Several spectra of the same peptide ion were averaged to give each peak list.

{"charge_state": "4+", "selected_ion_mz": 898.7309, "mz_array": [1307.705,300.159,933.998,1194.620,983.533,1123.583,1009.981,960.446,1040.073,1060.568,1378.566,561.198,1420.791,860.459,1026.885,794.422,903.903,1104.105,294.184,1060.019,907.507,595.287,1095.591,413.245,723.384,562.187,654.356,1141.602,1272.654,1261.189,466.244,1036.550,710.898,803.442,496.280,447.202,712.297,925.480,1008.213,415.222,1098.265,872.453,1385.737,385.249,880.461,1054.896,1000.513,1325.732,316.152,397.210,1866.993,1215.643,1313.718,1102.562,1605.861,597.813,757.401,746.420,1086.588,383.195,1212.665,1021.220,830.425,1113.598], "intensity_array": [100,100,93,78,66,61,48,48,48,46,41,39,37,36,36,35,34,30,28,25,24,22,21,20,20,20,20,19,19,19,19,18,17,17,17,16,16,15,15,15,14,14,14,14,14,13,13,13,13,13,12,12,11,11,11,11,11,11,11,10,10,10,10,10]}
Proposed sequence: VAELTGGDSLKSNIQLVFNNAILASEIAKEYQR, 99%
PTMs: none | Calculated monoisotopic mass: 3590.8944 Da | Intensity explained: 69% | Backbone bonds with an ion: 22 of 32 | Protein match: Pseudouridine-5'-phosphate glycosidase (psuG, P33025) | Protein positions: 277-309 | Species: Escherichia coli
Peaks accounted for: 300.159 = b3 | 316.152 = int. DSL | 385.249 = a4 | 413.245 = b4 | 415.222 = int. AELT | 447.202 = int. FNNA | 466.244 = y3 | 496.280 = b5-H2O | 595.287 = y4 | 597.813 = y10++ | 654.356 = y11++ | 710.898 = y12++ | 723.384 = y5 | 746.420 = y13++ | 757.401 = b15++ | 794.422 = y6 | 803.442 = y14++ | 860.459 = y15++ | 907.507 = y7 | 933.998 = y16++ | 983.533 = y17++ | 1026.885 = y28+++ | 1036.550 = y8 | 1040.073 = y18++ | 1060.568 = y29+++ | 1095.591 = y19-NH3++ | 1098.265 = y30+++ | 1104.105 = y19++ | 1123.583 = y9 | 1194.620 = y10 | 1261.189 = y22++ | 1272.654 = b13 | 1307.705 = y11 | 1385.737 = b14 | 1420.791 = y12 | 1605.861 = y14 | 1866.993 = y16

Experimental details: Species: Escherichia coli. Dissociation method: HCD.